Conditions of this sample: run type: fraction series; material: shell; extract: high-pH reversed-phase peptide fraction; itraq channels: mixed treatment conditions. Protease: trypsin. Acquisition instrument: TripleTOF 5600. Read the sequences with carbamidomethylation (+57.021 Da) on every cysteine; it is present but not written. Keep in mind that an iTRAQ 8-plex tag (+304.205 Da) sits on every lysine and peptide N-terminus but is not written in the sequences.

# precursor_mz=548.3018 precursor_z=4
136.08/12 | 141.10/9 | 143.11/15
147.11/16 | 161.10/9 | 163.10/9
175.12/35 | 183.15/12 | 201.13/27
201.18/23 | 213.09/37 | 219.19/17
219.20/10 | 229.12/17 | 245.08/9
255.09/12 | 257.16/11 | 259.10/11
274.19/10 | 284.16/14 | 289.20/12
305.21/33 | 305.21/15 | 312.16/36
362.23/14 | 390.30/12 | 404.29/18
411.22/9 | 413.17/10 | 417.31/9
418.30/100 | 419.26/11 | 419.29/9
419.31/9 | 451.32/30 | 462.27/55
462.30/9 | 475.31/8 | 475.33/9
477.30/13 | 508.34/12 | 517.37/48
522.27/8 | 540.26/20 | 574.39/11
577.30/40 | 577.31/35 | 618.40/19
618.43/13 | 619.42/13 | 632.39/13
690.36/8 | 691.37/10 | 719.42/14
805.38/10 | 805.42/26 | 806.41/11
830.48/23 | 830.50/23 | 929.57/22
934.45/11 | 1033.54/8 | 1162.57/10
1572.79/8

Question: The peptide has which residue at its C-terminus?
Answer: R (arginine).

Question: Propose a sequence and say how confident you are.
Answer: IVTPDVVEVEDLDSTVR (near certain, 99%)

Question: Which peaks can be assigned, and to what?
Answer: y1 175.12; y2 274.19; y4 462.27; y5 577.30; y7 805.42; y8 934.45; y9 1033.54; y10 1162.57; y14 1572.79; b1 418.30; b2 517.37; b3 618.43; b5 830.50; b6 929.57; y2-NH3 257.16; a1 390.30; internal PDV 312.16

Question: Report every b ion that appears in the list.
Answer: b1, b2, b3, b5 and b6.